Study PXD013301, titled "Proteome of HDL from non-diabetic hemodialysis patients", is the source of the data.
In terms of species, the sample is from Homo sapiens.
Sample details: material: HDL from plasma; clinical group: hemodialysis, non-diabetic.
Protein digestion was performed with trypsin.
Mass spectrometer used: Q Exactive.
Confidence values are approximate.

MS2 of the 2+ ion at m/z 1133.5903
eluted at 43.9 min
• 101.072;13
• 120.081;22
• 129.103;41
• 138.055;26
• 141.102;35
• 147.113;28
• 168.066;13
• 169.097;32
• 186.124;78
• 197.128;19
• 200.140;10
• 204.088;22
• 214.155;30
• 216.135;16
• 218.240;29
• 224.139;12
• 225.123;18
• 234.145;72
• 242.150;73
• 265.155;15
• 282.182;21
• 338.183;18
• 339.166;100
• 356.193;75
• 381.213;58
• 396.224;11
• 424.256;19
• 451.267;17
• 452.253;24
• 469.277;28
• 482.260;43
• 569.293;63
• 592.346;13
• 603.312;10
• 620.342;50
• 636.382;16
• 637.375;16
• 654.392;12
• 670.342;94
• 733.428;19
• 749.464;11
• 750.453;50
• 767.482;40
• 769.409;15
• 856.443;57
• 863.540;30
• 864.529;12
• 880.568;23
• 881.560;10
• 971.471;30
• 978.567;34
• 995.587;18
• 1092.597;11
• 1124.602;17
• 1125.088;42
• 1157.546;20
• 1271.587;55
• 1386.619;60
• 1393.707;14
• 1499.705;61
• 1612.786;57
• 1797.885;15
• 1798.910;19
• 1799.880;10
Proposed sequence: QLNLK[Carbamidomethyl]LLDNWDSVTSTFSK, probability 90%
Modifications: carbamidomethylation on K5 | Formula: C101H160N26O33 | Calculated mass: 2265.1641 Da | Error: +0.9 ppm | Bond coverage: 17 of 18 | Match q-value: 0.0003 | Source protein: Apolipoprotein A-I (APOA1, P02647)
Assigned peaks:
101.072,a1
120.081,imm(F)
129.103,y1-H2O
147.113,y1
214.155,a2
216.135,y2-H2O
224.139,b2-H2O
225.123,b2-NH3
234.145,y2
242.150,b2
338.183,b3-H2O
339.166,b3-NH3
356.193,b3
381.213,y3
451.267,b4-H2O
452.253,b4-NH3
469.277,b4
482.260,y4
569.293,y5
636.382,b5-H2O
654.392,b5
670.342,y6
749.464,b6-H2O
750.453,b6-NH3
767.482,b6
769.409,y7
856.443,y8
863.540,b7-NH3
880.568,b7
971.471,y9
978.567,b8-NH3
995.587,b8
1092.597,b9-NH3
1157.546,y10
1271.587,y11
1386.619,y12
1393.707,b11-NH3
1499.705,y13
1612.786,y14